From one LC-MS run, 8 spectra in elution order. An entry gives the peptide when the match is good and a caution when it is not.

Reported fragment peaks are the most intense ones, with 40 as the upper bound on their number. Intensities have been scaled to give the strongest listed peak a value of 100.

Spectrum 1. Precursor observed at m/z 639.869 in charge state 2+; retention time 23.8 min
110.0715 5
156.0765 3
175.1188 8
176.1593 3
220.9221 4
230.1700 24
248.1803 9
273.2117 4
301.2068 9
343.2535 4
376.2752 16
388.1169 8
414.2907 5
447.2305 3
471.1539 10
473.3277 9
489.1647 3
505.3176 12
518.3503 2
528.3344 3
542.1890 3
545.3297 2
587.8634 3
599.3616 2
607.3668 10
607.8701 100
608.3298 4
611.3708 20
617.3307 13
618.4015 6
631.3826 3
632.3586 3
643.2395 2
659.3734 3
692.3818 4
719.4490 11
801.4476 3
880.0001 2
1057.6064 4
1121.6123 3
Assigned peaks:
| m/z | ion |
|---|---|
| 376.2752 | y1 +K(tmt) |
| 473.3277 | y2 +P |
| 301.2068 | b1 +(tmt)-A |
| 414.2907 | b2 +I |
| 545.3297 | b3 +M |
| 659.3734 | b4 +N |
| 801.4476 | y5-CH4SO |
| 273.2117 | a1 |
| 631.3826 | a4 |
| 607.8701 | prec-CH4SO++ |
| 230.1700 | cleaved tag |
Sequences that fit:
#1 (tmt)-AIMNM(ox)PK(tmt) (probable)

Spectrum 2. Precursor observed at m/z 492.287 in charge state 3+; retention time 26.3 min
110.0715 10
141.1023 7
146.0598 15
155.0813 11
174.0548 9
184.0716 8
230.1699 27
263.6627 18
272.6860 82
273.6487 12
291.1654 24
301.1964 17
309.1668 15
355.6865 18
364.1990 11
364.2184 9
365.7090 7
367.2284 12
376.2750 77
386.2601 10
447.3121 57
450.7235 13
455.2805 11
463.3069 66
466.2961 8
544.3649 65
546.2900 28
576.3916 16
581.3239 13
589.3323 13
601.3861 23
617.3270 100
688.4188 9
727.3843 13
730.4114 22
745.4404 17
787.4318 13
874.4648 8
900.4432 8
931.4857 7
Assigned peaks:
| m/z | ion |
|---|---|
| 376.2750 | y1 +K(tmt) |
| 447.3121 | y2 +A |
| 544.3649 | y3 +P |
| 272.6860 | y3++ |
| 601.3861 | y4 +G |
| 301.1964 | y4++ |
| 688.4188 | y5 +S |
| 745.4404 | y6 +G |
| 386.2601 | b2 +(tmt)-GV |
| 546.2900 | b3 +C(cam) |
| 617.3270 | b4 +A |
| 730.4114 | b5 +L |
| 787.4318 | b6 +G |
| 874.4648 | b7 +S |
| 931.4857 | b8 +G |
| 364.2184 | y6-H2O++ |
| 589.3323 | a4 |
| 155.0813 | internal-GP |
| 230.1699 | cleaved tag |
Sequences that fit:
#1 (tmt)-GVC(cam)ALGSGPAK(tmt) (secure)

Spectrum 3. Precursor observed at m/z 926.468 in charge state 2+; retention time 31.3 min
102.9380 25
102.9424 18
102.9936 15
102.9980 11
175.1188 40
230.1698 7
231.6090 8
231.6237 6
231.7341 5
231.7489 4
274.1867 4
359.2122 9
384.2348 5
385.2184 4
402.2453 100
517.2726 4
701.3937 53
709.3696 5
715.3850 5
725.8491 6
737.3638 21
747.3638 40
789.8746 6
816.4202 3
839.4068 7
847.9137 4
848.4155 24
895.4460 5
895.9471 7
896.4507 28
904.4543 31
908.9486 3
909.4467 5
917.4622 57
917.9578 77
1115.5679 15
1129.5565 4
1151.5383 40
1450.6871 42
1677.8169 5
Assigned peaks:
| m/z | ion |
|---|---|
| 175.1188 | y1 +R |
| 274.1867 | y2 +V |
| 402.2453 | y3 +Q |
| 517.2726 | y4 +D |
| 701.3937 | y6 +LA |
| 816.4202 | y7 +D |
| 917.4622 | y8 +T |
| 1115.5679 | y10 +PT |
| 747.3638 | y14++ |
| 359.2122 | b1 +(tmt)-E |
| 737.3638 | b5 |
| 1151.5383 | b9 |
| 1450.6871 | b12 +LAD |
| 1677.8169 | b14 +QV |
| 384.2348 | y3-H2O |
| 385.2184 | y3-NH3 |
| 709.3696 | a5 |
| 917.9578 | prec-NH3++ |
| 230.1698 | cleaved tag |
Sequences that fit:
#1 (tmt)-ELGGEPTTDLADQVR, carrying a sodium ion in place of a proton (+21.982 Da) at an undetermined site (probable)

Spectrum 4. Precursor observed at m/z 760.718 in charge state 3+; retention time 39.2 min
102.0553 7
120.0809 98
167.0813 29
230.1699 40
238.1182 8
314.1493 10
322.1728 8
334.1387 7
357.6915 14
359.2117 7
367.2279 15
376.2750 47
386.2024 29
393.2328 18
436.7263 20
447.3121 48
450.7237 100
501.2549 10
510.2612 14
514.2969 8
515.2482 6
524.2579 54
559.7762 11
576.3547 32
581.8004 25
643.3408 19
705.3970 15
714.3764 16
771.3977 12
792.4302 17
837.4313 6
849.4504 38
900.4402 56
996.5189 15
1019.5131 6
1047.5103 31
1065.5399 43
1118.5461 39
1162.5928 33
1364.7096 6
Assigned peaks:
| m/z | ion |
|---|---|
| 376.2750 | y1 +K(tmt) |
| 447.3121 | y2 +A |
| 576.3547 | y3 +E |
| 705.3970 | y4 +E |
| 792.4302 | y5 +S |
| 849.4504 | y6 +G |
| 996.5189 | y7 +F |
| 1065.5399 | y8 +S(-h2o) |
| 1162.5928 | y9 +P |
| 581.8004 | y9++ |
| 367.2279 | b1 +(tmt)-H |
| 514.2969 | b2 +F |
| 643.3408 | b3 +E |
| 322.1728 | b3++ |
| 714.3764 | b4 +A |
| 357.6915 | b4++ |
| 771.3977 | b5 +G |
| 386.2024 | b5++ |
| 900.4402 | b6 +E |
| 450.7237 | b6++ |
| 1047.5103 | b7 +F |
| 524.2579 | b7++ |
| 1118.5461 | b8 +A |
| 559.7762 | b8++ |
| 515.2482 | b7-H2O++ |
| 1019.5131 | a7 |
| 167.0813 | internal-PS(-h2o) |
| 238.1182 | internal-APS(-h2o) |
| 314.1493 | internal-PS(-h2o)F |
| 334.1387 | internal-GEF |
| 102.0553 | Imm-E |
| 120.0809 | Imm-F |
| 230.1699 | cleaved tag |
Sequences that fit:
#1 (tmt)-HFEAGEFAPS(-h2o)FGSEEAK(tmt) (probable)

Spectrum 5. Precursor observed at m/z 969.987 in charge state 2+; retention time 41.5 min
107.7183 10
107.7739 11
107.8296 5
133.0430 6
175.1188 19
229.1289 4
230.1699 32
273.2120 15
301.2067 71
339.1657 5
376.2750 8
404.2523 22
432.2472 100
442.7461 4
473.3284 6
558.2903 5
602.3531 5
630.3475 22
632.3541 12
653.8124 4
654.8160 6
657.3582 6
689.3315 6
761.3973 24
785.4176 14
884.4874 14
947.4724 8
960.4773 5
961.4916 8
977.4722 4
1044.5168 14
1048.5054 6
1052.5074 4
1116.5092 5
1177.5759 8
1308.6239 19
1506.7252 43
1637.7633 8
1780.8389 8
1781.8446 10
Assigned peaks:
| m/z | ion |
|---|---|
| 175.1188 | y1 +R |
| 632.3541 | y6 |
| 761.3973 | y7 +E |
| 977.4722 | y9 +TD |
| 1048.5054 | y10 +A |
| 1308.6239 | y12 +PY |
| 654.8160 | y12++ |
| 1506.7252 | y14 +PT |
| 1637.7633 | y15 +M |
| 301.2067 | b1 +(tmt)-A |
| 432.2472 | b2 +M |
| 630.3475 | b4 +PT |
| 961.4916 | b7 +PYA |
| 1177.5759 | b9 +TD |
| 229.1289 | y2-NH3 |
| 273.2120 | a1 |
| 404.2523 | a2 |
| 602.3531 | a4 |
| 960.4773 | prec-H2O++ |
| 230.1699 | cleaved tag |
Sequences that fit:
#1 (tmt)-AMPTPYATDEALAMAR isolated at M+1 (secure)

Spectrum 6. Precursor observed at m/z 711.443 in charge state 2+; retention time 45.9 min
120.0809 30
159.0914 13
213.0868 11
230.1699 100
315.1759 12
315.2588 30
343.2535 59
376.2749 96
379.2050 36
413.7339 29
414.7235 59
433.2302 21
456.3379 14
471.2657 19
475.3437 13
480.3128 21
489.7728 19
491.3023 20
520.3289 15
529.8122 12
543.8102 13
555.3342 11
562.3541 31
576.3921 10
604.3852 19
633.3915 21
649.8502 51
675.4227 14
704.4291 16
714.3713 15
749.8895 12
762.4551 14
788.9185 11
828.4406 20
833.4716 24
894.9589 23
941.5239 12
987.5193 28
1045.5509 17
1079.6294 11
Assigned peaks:
| m/z | ion |
|---|---|
| 376.2749 | y1 +K(tmt) |
| 675.4227 | y4 +VAE |
| 762.4551 | y5 +S |
| 1079.6294 | y8 +LFG |
| 343.2535 | b1 +(tmt)-I |
| 456.3379 | b2 +L |
| 315.2588 | a1 |
| 120.0809 | Imm-F |
| 230.1699 | cleaved tag |
Sequences that fit:
#1 (tmt)-ILFGSVAEK(tmt) (secure)

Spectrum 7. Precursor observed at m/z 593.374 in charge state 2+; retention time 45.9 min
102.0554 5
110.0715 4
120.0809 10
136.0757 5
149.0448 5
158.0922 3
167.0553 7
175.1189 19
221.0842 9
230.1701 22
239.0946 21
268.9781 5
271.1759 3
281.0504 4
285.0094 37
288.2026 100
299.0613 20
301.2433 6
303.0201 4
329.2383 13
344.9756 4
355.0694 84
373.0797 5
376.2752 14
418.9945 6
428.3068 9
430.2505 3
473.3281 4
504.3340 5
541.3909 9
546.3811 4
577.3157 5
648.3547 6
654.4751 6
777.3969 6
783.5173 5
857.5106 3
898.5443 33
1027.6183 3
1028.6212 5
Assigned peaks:
| m/z | ion |
|---|---|
| 175.1189 | y1 +R |
| 288.2026 | y2 +I |
| 857.5106 | y7 |
| 329.2383 | b1 +(tmt)-V |
| 428.3068 | b2 +V |
| 541.3909 | b3 +L |
| 654.4751 | b4 +L |
| 783.5173 | b5 +E |
| 898.5443 | b6 +N(deam) |
| 158.0922 | y1-NH3 |
| 271.1759 | y2-NH3 |
| 301.2433 | a1 |
| 102.0554 | Imm-E |
| 230.1701 | cleaved tag |
Sequences that fit:
#1 (tmt)-VVLLEN(deam)IR (secure)

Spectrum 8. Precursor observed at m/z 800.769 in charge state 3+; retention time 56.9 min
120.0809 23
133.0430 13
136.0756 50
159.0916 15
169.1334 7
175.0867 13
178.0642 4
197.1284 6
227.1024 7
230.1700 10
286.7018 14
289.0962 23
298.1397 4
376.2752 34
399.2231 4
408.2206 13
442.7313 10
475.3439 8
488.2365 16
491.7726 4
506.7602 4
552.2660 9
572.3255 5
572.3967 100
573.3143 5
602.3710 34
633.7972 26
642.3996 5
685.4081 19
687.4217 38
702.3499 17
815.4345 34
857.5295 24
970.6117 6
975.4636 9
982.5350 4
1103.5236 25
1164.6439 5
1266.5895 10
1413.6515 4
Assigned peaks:
| m/z | ion |
|---|---|
| 376.2752 | y1 +K(tmt) |
| 602.3710 | y3 +PE |
| 572.3255 | b4 |
| 685.4081 | b5 +L |
| 982.5350 | b8 +PEA |
| 1164.6439 | b10-H2O |
| 159.0916 | Imm-W |
| 230.1700 | cleaved tag |
Sequences that fit:
#1 (tmt)-EGGVLPEAVTWLDW(ox)PEK(tmt) (outside chance)
#2 (tmt)-EGGVLPEAVTW(ox)LDWPEK(tmt) (outside chance)
Positional isomers that this scan does not fully resolve.

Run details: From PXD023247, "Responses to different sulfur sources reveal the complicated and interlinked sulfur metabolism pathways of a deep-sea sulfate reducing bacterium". Species: Oceanidesulfovibrio marinus. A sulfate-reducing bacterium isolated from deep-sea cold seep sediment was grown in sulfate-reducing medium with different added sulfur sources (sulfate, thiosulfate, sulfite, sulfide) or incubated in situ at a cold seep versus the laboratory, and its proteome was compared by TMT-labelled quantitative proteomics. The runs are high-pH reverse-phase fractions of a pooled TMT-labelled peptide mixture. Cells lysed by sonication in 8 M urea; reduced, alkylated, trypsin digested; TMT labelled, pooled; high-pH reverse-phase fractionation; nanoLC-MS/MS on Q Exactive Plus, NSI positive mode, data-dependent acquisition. Proteins were subjected to digestion with trypsin. Peptides were fragmented with HCD and the spectra were recorded on Q Exactive Plus.